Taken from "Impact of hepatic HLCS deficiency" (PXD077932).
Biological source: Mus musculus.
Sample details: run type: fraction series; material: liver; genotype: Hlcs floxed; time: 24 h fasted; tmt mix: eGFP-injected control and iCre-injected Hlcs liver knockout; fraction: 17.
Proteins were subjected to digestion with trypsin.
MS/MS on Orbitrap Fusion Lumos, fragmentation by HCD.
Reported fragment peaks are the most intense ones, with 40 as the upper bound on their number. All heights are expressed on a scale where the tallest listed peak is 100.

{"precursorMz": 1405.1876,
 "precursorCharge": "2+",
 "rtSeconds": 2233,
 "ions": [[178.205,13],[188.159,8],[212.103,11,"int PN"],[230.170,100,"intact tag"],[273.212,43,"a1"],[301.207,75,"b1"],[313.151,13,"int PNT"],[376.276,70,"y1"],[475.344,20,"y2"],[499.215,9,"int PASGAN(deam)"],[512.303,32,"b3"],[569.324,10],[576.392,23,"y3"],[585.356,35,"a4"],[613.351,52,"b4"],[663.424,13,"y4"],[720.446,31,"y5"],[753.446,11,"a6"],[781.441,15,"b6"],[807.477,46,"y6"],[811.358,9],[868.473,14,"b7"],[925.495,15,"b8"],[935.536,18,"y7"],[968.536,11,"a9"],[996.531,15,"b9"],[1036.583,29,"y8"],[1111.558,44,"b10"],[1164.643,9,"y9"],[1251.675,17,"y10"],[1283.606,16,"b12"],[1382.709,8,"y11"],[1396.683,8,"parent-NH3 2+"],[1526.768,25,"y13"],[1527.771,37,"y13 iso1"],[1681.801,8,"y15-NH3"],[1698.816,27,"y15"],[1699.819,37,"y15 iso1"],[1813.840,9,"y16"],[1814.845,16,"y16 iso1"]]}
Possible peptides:
  (tmt)-APNTPASGAN(deam)GDGSMSQTQSGSTVK(tmt), high
Modified residues: a TMT 6/10/11-plex tag on the N-terminus, deamidation on N10 and a TMT 6/10/11-plex tag on K25 | Molecular formula: C108[13C]8H191N31[15N]2O45S | Explained intensity: 96% | Bonds covered: 20 of 24 | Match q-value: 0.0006 | Organism: Achromobacter lyticus | Order taken from the database: P2-N3, P5-A6, G11-D12, G13-S14